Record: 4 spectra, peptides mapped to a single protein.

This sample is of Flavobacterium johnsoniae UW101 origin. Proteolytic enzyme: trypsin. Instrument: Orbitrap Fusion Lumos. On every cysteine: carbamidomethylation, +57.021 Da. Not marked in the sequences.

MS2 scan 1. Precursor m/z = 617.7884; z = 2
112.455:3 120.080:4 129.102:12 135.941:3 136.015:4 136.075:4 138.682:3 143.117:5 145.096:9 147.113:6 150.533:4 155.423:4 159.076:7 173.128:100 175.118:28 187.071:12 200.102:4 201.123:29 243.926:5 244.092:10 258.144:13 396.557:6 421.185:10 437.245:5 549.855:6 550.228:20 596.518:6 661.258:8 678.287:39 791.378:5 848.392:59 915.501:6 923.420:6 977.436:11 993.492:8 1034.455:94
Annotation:
175.118	y1
421.185	y3
550.228	y4
678.287	y5
791.378	y6
848.392	y7
977.436	y8
1034.455	y9
201.123	b2
258.144	b3
661.258	y5-NH3
173.128	a2
159.076	internal GE-CO
187.071	internal GE
244.092	internal GEG
Sequences that fit:
- SLGEGIQEMDR - very strong

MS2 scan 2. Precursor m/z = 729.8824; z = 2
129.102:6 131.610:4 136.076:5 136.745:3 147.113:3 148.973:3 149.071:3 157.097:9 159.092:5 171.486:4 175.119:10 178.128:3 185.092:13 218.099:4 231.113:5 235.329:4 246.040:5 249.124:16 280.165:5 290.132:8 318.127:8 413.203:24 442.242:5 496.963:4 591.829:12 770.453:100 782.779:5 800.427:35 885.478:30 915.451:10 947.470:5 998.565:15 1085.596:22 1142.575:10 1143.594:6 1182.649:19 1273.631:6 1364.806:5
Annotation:
175.119	y1
770.453	y7
885.478	y8
998.565	y9
1085.596	y10
1182.649	y11
591.829	y11²⁺
249.124	a2
157.097	internal PS-CO
185.092	internal PS
413.203	internal PSID
Sequences that fit:
- EFPSIDPAQVSIR - very strong

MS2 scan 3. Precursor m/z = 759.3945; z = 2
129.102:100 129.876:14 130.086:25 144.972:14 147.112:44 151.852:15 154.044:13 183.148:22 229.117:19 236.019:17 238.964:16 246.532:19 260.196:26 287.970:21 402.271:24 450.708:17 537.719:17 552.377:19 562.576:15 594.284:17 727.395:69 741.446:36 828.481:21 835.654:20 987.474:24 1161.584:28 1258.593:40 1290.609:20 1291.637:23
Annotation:
147.112	y1
260.196	y2
402.271	y4
741.446	y7
828.481	y8
1161.584	y11
1290.609	y12
987.474	b9
594.284	b11²⁺
1258.593	b12
129.102	y1-H2O
130.086	y1-NH3
727.395	precursor-CH4SO²⁺
229.117	internal VE
Sequences that fit:
- KVEEGM[Oxidation]SPIEAAIK - very strong

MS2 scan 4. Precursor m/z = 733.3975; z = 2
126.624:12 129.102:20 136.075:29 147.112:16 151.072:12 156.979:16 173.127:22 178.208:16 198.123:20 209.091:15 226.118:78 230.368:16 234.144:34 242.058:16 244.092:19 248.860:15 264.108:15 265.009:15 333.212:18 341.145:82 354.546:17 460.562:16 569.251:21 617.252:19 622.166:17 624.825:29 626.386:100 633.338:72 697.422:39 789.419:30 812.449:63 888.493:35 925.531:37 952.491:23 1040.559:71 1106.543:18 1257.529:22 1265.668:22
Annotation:
147.112	y1
234.144	y2
333.212	y3
626.386	y6
697.422	y7
812.449	y8
925.531	y9
1040.559	y10
1265.668	y12
633.338	y12²⁺
129.102	y1-H2O
624.825	y12-NH3²⁺
173.127	a2
198.123	internal PQ-CO
226.118	internal PQ
244.092	internal QD
341.145	internal PQD
569.251	internal PQDID
Sequences that fit:
- SLPQDIDAPPVVSK - very strong

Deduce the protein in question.
Acriflavin resistance protein (Fjoh_2940, A5FFQ9).

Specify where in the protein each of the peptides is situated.
EFPSIDPAQVSIR (36-48), SLPQDIDAPPVVSK (118-131), KVEEGMSPIEAAIK (413-426), SLGEGIQEMDR (817-827).

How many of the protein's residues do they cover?
52/1032 residues (5%).